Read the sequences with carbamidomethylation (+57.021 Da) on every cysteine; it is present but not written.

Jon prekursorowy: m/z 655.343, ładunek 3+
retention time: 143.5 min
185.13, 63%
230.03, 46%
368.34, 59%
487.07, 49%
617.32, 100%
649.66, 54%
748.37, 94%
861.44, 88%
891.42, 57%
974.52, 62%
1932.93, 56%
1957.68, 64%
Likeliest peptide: IAEFFPDAVLIMLDNQK
Confidence: 90%
Modifications: none; Chemical formula: C91H142N20O26S; Monoisotopic mass: 1963.0125 Da; Matched intensity: 66%; Cleavages seen: 6 of 16; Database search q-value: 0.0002; Source protein: ER membrane protein complex subunit 9 (EMC9, Q9Y3B6); Species: Homo sapiens; Observed mass: 1963.007 Da
Annotation:
- 617.32: y5+
- 748.37: y6+ +M
- 861.44: y7+ +I
- 974.52: y8+ +L
- 185.13: b2+ +IA
- 891.42: b8+
- 649.66: precursor-NH3+++

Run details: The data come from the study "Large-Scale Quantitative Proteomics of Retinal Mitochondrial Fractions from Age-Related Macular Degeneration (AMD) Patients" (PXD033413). The material is from Homo sapiens. The protein sample was treated with trypsin for digestion. MS used: Orbitrap Fusion Lumos.